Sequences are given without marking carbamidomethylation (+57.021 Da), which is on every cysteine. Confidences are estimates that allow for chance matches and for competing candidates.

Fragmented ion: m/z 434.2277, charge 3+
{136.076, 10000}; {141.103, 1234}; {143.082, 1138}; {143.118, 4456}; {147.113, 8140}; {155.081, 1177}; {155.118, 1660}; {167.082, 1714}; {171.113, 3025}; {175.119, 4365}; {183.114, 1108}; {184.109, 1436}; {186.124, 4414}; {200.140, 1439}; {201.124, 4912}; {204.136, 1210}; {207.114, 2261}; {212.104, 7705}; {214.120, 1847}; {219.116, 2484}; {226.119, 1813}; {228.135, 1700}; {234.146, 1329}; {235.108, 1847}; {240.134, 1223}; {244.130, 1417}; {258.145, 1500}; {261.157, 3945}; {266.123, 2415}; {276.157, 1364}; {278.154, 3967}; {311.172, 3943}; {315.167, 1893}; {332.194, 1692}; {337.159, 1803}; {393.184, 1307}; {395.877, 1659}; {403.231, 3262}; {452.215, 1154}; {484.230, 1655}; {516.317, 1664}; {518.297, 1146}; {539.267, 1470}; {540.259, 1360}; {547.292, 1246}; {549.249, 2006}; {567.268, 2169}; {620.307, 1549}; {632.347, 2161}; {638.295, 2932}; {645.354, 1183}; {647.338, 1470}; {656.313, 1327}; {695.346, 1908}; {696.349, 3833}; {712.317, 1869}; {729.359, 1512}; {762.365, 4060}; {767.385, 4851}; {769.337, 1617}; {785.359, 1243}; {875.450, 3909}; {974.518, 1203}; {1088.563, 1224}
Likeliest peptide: HQAFTAELAANK, 0.99
PTMs: none | Elemental formula: C57H89N17O18 | Share of listed intensity explained: 23% | Cleavages seen: 9 of 11 | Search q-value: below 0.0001 | Neutral mass: 1299.661 Da
Interpreted peaks: 147.11 = y1, 244.13 = y2-NH3, 261.16 = y2, 266.12 = b2, 315.17 = y3-NH3, 332.19 = y3, 337.16 = b3, 393.18 = b7(2+), 403.23 = y4, 484.23 = b4, 516.32 = y5, 567.27 = b5-H2O, 645.35 = y6, 656.31 = b6, 785.36 = b7

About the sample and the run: Material from Bombyx mori was analysed. Sample conditions: material: whole animal; time: pupa, day 3 post-pupation; stage: pupa. The peptides come from proteins digested with trypsin. Recorded with HCD fragmentation (instrument: Orbitrap Exploris 480).